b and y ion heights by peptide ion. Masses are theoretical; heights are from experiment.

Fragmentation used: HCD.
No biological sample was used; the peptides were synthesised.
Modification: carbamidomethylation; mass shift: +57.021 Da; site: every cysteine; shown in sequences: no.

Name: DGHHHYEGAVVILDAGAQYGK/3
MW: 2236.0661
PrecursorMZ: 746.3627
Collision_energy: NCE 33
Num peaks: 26
147.113 7 y1
204.134 6 y2
310.115 2 b3
367.198 18 y3
438.673 4 b7^2
447.173 4 b4
467.184 25 b8^2
495.256 8 y4
502.702 100 b9^2
552.236 70 b10^2
566.293 6 y5
584.232 7 b5
601.771 29 b11^2
623.315 19 y6
658.313 4 b12^2
694.352 24 y7
772.368 2 b14^2
809.379 41 y8
876.338 2 b7
922.463 37 y9
1004.397 25 b9
1035.547 20 y10
1103.465 25 b10
1134.615 7 y11
1202.534 11 b11
1315.618 2 b12

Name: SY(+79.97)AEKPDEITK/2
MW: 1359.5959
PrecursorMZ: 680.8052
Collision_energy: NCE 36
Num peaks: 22
147.113 32 y1
248.160 55 y2
331.069 100 b2
361.245 12 y3
402.106 65 b3
415.735 3 y7^2
490.287 18 y4
500.687 5 b8^2
515.774 8 y9^2
531.149 39 b4
557.229 1 b9^2
605.314 6 y5
637.289 7 y10^2
659.244 7 b5
702.367 84 y6
830.462 25 y7
871.323 9 b7
959.504 11 y8
1000.366 17 b8
1030.542 23 y9
1113.450 7 b9
1214.498 1 b10

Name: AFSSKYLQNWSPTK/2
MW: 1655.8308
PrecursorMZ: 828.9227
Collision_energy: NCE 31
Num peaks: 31
147.113 17 y1
219.113 33 b2
248.160 11 y2
306.145 11 b3
345.213 100 y3
393.177 4 b4
432.245 51 y4
521.272 11 b5
613.304 2 b10^2
618.325 16 y5
632.838 16 y10^2
656.820 1 b11^2
676.354 19 y11^2
684.335 28 b6
705.346 3 b12^2
719.870 45 y12^2
732.367 28 y6
755.870 2 b13^2
793.404 15 y13^2
797.419 21 b7
860.426 30 y7
925.478 9 b8
973.510 52 y8
1039.521 7 b9
1136.573 78 y9
1225.600 8 b10
1264.668 16 y10
1312.632 13 b11
1351.700 12 y11
1438.733 19 y12
1510.733 1 b13

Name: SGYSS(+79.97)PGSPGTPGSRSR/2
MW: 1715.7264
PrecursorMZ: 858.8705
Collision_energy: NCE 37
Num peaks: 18
145.061 2 b2
175.119 7 y1
262.151 5 y2
308.124 6 b3
395.156 2 b4
409.217 1 y8^2
418.252 2 y3
457.744 23 y9^2
501.260 9 y10^2
529.771 2 y11^2
578.297 100 y12^2
659.358 19 y6
760.406 3 y7
817.427 4 y8
914.480 21 y9
1001.512 2 y10
1058.534 2 y11
1155.587 3 y12

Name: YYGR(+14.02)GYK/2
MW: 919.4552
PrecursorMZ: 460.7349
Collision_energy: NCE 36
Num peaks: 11
147.113 14 y1
310.176 4 y2
327.134 2 b2
367.198 12 y3
379.203 17 y6^2
537.314 2 y4
554.272 2 b4
594.336 94 y5
611.294 12 b5
757.399 100 y6
774.357 5 b6